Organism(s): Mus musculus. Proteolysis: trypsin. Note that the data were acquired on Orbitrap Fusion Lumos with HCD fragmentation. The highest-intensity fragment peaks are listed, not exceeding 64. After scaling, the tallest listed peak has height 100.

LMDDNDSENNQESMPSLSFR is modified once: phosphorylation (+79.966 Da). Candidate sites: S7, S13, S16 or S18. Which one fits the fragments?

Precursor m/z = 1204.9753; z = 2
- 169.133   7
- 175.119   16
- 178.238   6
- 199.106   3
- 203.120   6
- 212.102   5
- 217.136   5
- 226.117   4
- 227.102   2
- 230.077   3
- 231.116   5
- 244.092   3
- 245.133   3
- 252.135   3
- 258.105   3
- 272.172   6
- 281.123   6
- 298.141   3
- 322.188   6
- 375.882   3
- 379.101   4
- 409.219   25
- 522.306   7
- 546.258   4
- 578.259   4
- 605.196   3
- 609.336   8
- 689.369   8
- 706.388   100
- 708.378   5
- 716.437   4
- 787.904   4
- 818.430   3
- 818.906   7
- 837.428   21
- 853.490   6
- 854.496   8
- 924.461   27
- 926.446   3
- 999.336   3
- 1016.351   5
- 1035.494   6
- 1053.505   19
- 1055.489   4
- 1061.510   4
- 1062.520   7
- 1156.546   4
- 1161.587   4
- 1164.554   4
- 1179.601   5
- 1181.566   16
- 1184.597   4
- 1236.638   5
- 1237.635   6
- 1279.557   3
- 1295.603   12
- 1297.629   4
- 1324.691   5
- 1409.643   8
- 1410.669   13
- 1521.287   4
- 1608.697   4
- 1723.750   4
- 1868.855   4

Ion(s) y8+ at 924.461, y9+ at 1053.505 and y10+ at 1181.566: match for S7, no match for S13. The modification must be on S7, not on S16, to fit y6+ at 706.388, y7+ at 837.428 and y8+ at 924.461. Looking at y3+ at 409.219, y6+ at 706.388 and y8+ at 924.461, the match is with S7, not with S18. The modified site is S7, giving LMDDNDS(ph)ENNQESMPSLSFR.

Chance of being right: 99%
Ion assignments:
- y1+, 175.119
- y2+, 322.188
- y3+, 409.219
- y4+, 522.306
- y5+, 609.336
- y6+, 706.388
- y7+, 837.428
- y8+, 924.461
- y9+, 1053.505
- y10+, 1181.566
- y11+, 1295.603
- y12+, 1409.643
- b2+, 245.133
- y6-NH3+, 689.369
- y9-H2O+, 1035.494
- b9-H3PO4+, 1016.351
- a2+, 217.136
- int. DN, 230.077
- int. EN, 244.092